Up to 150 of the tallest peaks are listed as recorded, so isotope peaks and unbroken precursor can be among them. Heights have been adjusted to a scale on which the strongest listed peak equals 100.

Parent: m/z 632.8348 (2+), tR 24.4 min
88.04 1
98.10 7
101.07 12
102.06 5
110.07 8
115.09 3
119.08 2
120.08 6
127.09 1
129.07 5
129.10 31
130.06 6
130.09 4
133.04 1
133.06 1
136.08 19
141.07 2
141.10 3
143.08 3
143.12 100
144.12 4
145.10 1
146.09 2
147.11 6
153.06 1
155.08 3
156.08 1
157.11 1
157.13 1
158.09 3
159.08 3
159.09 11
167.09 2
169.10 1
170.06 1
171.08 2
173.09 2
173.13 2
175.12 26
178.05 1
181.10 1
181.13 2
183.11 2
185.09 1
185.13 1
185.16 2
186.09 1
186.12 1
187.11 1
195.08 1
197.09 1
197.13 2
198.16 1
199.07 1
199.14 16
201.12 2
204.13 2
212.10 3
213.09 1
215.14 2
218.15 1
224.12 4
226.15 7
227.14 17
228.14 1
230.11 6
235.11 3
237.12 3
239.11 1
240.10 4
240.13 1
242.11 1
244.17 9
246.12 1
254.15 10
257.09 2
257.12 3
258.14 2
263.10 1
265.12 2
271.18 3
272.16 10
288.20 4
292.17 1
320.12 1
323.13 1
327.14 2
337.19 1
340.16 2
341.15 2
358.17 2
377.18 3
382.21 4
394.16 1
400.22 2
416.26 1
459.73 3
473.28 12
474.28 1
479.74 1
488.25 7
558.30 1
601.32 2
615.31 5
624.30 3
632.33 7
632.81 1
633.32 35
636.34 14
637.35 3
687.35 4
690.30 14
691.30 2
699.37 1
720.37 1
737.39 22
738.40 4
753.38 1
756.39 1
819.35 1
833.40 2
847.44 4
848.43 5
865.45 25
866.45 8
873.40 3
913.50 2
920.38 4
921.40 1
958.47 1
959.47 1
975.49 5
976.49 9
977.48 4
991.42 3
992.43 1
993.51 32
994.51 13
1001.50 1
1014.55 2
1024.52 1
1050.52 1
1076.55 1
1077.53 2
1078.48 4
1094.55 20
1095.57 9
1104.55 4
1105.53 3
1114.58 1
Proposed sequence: (cam)-LTQQTYGQIR
Probability: 0.80
Observed mass: 1263.655 Da
Fragment ions:
Q immonium 101.07
Y immonium 136.08
a1 143.12
a1 13C 144.12
y1-H2O 157.11
y1-NH3 158.09
y1 175.12
internal GQ 186.09
internal TQ-H2O 212.10
internal TQ 230.11
internal TY-CO 237.12
a2 244.17
b2-H2O 254.15
internal QQ 257.12
internal TY 265.12
y2-NH3 271.18
b2 272.16
y2 288.20
internal TQQ-H2O 340.16
internal TQQ 358.17
b3-H2O 382.21
b3 400.22
y3 416.26
y4 473.28
y4 13C 474.28
y8-H2O++ 488.25
y5 636.34
y5 13C 637.35
y6-NH3 720.37
y6 737.39
y6 13C 738.40
y7-H2O 847.44
y7-NH3 848.43
y7 865.45
y7 13C 866.45
y8-H2O 975.49
y8-NH3 976.49
y8 993.51
y8 13C 994.51
y9-H2O 1076.55
y9-NH3 1077.53
y9 1094.55
y9 13C 1095.57

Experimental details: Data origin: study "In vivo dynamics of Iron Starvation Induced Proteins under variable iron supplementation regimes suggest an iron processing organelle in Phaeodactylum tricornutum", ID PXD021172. Biological source: Phaeodactylum tricornutum. Sample conditions: material: cells. Proteins were cut into peptides with trypsin. MS instrument: Q Exactive Plus.